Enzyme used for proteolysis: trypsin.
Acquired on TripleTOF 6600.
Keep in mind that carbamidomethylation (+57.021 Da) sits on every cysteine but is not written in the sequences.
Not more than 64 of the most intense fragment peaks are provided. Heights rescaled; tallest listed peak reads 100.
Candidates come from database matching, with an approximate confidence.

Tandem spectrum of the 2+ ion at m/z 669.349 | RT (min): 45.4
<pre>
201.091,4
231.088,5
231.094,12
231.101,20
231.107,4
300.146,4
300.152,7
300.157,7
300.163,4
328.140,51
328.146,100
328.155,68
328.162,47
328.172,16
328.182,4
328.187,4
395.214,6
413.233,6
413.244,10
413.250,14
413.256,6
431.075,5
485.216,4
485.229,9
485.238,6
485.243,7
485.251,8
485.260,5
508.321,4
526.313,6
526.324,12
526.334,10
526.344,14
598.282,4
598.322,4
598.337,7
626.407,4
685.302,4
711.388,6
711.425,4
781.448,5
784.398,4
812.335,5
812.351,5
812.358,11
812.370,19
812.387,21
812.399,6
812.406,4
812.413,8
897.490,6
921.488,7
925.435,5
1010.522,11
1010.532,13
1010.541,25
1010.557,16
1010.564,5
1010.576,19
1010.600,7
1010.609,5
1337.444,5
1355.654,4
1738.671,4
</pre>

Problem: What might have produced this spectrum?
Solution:
1) EAVILPSASAAPPD	confident

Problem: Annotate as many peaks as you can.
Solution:
| m/z | ion |
|---|---|
| 201.091 | b2 |
| 231.101 | y2 |
| 300.157 | b3 |
| 328.146 | y3 |
| 413.244 | b4 |
| 485.238 | int. PSASAA |
| 508.321 | b5-H2O |
| 526.324 | b5 |
| 781.448 | b8 |
| 812.370 | y9 |
| 921.488 | b10-H2O |
| 1010.557 | b11 |

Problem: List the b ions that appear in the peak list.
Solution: b2, b3, b4, b5, b8 and b11.

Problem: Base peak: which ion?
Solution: For m/z 328.146, the assignment is y3: the last 3 residues (PPD), charge 1+.

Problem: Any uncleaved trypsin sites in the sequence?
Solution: Count: 0.